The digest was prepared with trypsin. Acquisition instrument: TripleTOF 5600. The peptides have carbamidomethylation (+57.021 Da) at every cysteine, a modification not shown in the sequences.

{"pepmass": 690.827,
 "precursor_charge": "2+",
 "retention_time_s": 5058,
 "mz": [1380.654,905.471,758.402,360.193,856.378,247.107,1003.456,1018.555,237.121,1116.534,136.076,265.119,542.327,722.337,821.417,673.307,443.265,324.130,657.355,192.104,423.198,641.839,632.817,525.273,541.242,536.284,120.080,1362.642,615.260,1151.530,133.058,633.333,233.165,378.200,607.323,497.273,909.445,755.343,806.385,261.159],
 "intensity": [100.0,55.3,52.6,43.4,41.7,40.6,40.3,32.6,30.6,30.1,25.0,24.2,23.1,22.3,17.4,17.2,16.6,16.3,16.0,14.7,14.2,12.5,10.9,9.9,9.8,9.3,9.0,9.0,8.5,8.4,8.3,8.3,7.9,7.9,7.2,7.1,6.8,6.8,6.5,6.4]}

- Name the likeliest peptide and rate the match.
  YTLFTDVS[Phospho]NLK - 99%

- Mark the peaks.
  541.242  y4
755.343  y6
856.378  y7
1003.456  y8
1116.534  y9
265.119  b2
378.200  b3
525.273  b4
443.265  y4-H3PO4
542.327  y5-H3PO4
657.355  y6-H3PO4
758.402  y7-H3PO4
905.471  y8-H3PO4
1018.555  y9-H3PO4
247.107  b2-H2O
360.193  b3-H2O
909.445  b8-H3PO4
237.121  a2
641.839  prec-H3PO4²⁺
1380.654  prec
233.165  int. LF-CO
261.159  int. LF
120.080  imm F
136.076  imm Y

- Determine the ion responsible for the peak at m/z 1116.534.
  The peak at m/z 1116.534 is the ion y9, which here means the last 9 residues (LFTDVSNLK), charge 1+.